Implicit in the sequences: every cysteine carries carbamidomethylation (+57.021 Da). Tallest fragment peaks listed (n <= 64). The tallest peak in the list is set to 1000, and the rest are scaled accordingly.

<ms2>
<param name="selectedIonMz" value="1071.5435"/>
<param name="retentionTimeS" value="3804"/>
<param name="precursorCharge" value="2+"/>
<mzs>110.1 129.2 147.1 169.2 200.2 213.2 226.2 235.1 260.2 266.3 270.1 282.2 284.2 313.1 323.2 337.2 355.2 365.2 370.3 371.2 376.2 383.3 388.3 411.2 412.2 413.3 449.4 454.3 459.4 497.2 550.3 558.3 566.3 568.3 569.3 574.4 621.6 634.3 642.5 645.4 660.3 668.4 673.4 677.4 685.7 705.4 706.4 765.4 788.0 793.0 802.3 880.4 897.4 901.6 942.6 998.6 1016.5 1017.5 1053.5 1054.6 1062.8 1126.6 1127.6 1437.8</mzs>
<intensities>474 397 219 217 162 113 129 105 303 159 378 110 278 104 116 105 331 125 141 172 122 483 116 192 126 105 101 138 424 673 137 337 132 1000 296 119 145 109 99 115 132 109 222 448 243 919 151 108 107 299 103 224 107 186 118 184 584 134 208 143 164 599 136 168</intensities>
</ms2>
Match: (+26.02)-EGGINAHPVDPQEVDVAQLK
Confidence: high
PTMs: an acetaldehyde adduct on the N-terminus
Precursor error: -1.3 ppm
Cleavages seen: 14 of 19
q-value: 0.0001
Order not shown by the fragments: E1-G2, V9-D10, P11-V14
Identified fragments: 110.1 immonium H, 129.2 y1-H2O, 147.1 y1, 213.2 b2, 260.2 y2, 270.1 b3, 355.2 a4, 365.2 b4-H2O, 370.3 y3-H2O, 371.2 y3-NH3, 383.3 b4, 388.3 y3, 459.4 y4, 497.2 b5, 550.3 b6-H2O, 558.3 y5, 568.3 b6, 569.3 b6+i, 621.6 y11²⁺ or b12²⁺, 673.4 y6, 677.4 a7, 705.4 b7, 706.4 b7+i, 788.0 y14²⁺, 793.0 b15²⁺, 802.3 b8, 880.4 y16²⁺, 901.6 y8 or b9, 998.6 b19²⁺ or b10-H2O, 1016.5 b10, 1017.5 b10+i, 1062.8 precursor-H2O²⁺, 1126.6 y10, 1127.6 y10+i, 1437.8 y13

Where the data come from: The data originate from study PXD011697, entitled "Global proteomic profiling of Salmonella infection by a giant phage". The sample: organism: Salmonella enterica serovar Typhimurium; material: cells; medium: M9CA medium with glucose. Digestion of the proteins employed trypsin. Instrument of acquisition: Orbitrap Fusion Lumos. Expect fragment mass errors of up to 0.5 m/z.